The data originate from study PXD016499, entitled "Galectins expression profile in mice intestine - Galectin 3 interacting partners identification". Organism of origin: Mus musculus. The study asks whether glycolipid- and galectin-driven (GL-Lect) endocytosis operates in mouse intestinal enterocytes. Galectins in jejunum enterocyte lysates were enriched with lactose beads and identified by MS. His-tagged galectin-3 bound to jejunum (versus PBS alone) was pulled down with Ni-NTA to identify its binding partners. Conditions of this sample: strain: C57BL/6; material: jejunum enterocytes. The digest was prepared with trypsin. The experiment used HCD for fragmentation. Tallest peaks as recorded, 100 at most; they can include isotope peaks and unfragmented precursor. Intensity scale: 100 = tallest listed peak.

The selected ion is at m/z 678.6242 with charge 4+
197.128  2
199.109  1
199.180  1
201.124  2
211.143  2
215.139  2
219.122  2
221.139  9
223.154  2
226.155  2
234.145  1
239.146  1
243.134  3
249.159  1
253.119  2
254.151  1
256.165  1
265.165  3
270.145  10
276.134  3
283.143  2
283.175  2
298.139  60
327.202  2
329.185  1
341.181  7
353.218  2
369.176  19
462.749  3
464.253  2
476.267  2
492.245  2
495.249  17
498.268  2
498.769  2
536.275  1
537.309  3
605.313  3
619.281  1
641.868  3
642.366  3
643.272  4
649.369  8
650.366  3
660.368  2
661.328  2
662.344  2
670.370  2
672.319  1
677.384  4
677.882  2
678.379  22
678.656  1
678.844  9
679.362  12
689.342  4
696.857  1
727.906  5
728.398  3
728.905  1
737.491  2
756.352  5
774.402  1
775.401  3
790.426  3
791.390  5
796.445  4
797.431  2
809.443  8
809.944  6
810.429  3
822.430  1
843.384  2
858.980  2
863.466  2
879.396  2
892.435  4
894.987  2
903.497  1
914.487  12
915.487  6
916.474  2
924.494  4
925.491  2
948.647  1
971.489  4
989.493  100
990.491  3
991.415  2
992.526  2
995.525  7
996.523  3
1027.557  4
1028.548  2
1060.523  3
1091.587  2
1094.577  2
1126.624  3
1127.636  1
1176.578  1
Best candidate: VHLEGIFQAVYTAGVVLPKPVGTC[+57.0215]R
Conf.: 0.99
Modifications: carbamidomethylation on C24
Elemental formula: C124H199N33O33S
Calculated monoisotopic mass: 2710.4629 Da
Explained intensity: 20%
Cleavages seen: 12 of 24
From protein: Glycylpeptide N-tetradecanoyltransferase 1 (Nmt1, O70310)
Protein positions: 271-295
Taxon: Mus musculus
Neutral mass: 2710.468 Da
Ion assignments: 689.34 -> y6 | 914.49 -> y8 | 1027.56 -> y9 | 1126.62 -> y10 | 641.87 -> y12++ | 727.91 -> y14++ | 809.44 -> y15++ | 858.98 -> y16++ | 536.28 -> b5 | 649.37 -> b6 | 796.45 -> b7 | 924.49 -> b8 | 462.75 -> b8++ | 995.53 -> b9 | 498.27 -> b9++ | 1094.58 -> b10 | 672.32 -> y6-NH3 | 219.12 -> b2-H2O | 498.77 -> b9++ isotope | 642.37 -> y12++ isotope | 809.94 -> y15++ isotope | 915.49 -> y8 isotope | 925.49 -> b8 isotope | 996.52 -> b9 isotope | 1127.64 -> y10 isotope